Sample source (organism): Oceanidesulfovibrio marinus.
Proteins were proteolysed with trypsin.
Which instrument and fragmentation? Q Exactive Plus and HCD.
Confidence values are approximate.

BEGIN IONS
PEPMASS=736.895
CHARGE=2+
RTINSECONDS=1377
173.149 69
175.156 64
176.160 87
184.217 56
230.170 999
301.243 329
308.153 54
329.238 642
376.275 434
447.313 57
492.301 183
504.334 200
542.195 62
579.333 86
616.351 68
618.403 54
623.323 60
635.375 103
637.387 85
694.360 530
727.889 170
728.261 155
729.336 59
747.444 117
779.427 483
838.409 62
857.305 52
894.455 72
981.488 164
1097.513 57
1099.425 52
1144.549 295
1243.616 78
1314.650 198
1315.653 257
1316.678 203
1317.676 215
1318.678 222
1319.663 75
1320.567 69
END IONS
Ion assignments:
ion	m/z
y1	376.275
y2	447.313
y3	504.334
y4	635.375
y6	779.427
y7	894.455
y8	981.488
y9	1144.549
b1	329.238
b2	492.301
b3	579.333
b4	694.360
b6	838.409
b9	1097.513
a1	301.243
parent-H2O^2	727.889
intact tag	230.170
Rank 1: [TMT6plex]-VYSDGSMGAK[TMT6plex] (confidence 0.99)
Modifications: a TMT 6/10/11-plex tag on the N-terminus and a TMT 6/10/11-plex tag on K10 | Backbone bonds with an ion: 8 of 9 | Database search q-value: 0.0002 | Stretches of unproven order: G5-S6